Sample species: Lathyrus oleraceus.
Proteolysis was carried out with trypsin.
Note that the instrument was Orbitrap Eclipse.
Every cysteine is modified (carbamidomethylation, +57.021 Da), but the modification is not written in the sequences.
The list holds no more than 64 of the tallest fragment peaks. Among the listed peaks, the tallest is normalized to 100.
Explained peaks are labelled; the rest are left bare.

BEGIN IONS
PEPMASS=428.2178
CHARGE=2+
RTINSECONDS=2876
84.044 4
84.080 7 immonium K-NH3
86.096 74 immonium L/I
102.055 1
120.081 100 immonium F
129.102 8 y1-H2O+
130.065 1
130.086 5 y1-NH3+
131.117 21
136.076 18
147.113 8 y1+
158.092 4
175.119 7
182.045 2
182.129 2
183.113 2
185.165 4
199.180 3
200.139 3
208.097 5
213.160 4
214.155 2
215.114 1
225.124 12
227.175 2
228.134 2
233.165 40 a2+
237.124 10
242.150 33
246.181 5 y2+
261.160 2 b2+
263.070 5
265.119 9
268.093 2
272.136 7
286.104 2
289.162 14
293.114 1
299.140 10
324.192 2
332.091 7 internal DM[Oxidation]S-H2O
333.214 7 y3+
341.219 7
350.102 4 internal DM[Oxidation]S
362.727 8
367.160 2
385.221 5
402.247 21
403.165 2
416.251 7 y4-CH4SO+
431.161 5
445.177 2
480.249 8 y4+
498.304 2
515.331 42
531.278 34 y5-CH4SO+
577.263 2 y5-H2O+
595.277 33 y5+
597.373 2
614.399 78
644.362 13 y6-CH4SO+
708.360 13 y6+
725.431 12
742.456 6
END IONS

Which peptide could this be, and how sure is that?
FIDM[Oxidation]SVK (very high)
Another precursor seems to contribute: LQVLLGGR [z=2] - y1+ 175.12, b2+ 242.15, y3+ 289.16, b3+ 341.22, y4+ 402.25, y5+ 515.33, y6+ 614.40, y7+ 742.46